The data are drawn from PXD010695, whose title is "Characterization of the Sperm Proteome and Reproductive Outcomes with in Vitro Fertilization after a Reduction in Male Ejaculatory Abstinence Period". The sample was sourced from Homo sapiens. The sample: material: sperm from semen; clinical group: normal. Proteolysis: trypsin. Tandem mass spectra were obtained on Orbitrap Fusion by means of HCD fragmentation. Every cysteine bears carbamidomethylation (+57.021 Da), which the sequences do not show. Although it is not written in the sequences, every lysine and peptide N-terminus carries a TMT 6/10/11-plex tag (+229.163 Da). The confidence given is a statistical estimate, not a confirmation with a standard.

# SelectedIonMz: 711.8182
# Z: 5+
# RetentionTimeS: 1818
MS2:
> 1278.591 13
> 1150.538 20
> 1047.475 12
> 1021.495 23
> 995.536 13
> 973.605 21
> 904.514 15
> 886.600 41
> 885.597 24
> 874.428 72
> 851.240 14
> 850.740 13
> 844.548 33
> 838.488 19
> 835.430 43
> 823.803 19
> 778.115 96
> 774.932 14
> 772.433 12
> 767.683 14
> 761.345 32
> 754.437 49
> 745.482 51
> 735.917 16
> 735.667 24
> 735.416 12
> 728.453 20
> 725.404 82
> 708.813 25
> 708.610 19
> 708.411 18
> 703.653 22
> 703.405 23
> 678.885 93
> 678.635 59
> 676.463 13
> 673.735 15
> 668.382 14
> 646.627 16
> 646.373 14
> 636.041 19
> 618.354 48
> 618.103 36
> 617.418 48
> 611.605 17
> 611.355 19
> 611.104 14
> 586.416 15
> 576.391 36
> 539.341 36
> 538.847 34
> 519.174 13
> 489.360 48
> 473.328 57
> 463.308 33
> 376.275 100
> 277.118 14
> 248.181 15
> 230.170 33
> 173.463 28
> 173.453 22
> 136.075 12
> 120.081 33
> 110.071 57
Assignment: LKASFAPMEDKLNQAHLEVQQLK
Certainty: high, 99%
Calculated mass: 3554.0466 Da
Precursor mass error: +2.3 ppm
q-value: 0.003
Order not shown by the fragments: L1-A6, P7-D10, N13-Q14, L17-E18
Peak identities:
* 110.071 = immonium H
* 120.081 = immonium F
* 230.170 = intact tag
* 376.275 = y1
* 489.360 = y2
* 538.847 = b6(2+)
* 617.418 = y3
* 636.041 = b11(3+)
* 673.735 = b12(3+)
* 703.405 = y10-17(2+)
* 708.411 = precursor-17(5+)
* 708.610 = precursor-17(5+) M+1
* 708.813 = precursor-17(5+) M+2
* 728.453 = y4-17
* 745.482 = y4
* 754.437 = b14(3+)
* 774.932 = b10(2+)
* 778.115 = b15(3+)
* 823.803 = b16(3+)
* 844.548 = y5
* 904.514 = b18(3+)